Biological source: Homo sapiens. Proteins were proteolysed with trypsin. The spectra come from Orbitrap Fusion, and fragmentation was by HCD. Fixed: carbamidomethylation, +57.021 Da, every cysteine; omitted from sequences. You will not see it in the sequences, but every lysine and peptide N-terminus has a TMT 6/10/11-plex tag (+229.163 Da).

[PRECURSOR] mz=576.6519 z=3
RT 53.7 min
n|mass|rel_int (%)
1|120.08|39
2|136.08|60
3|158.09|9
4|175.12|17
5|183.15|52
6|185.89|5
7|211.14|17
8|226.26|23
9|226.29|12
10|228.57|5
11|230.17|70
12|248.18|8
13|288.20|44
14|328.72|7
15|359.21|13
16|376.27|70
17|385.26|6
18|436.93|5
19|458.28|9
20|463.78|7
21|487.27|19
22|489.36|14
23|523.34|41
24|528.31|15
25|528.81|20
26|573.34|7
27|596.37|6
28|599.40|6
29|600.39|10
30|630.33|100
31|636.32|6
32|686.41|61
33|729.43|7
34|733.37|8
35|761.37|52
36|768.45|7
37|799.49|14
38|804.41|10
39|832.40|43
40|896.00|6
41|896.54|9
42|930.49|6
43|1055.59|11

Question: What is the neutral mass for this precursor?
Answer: That works out to 1726.934 Da: (m/z − 1.00728) × 3.

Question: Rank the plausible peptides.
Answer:
* EVGDMAPIYFK (0.99)

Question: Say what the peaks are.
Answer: immonium F (120.08); immonium Y (136.08); int(PI-CO) (183.15); int(PI) (211.14); whole tag (230.17); b1 (359.21); y1 (376.27); b2 (458.28); y2 (523.34); b4 (630.33); y3 (686.41); a5 (733.37); b5 (761.37); y4 (799.49); a6 (804.41); b6 (832.40); y5 (896.54)

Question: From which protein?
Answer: CWF19-like protein 2 (CWF19L2, Q2TBE0), residues 776 to 786.

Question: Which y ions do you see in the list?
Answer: y1, y2, y3, y4 and y5.

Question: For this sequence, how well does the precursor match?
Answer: The m/z should be 576.6529 in theory, so the error is -1.8 ppm.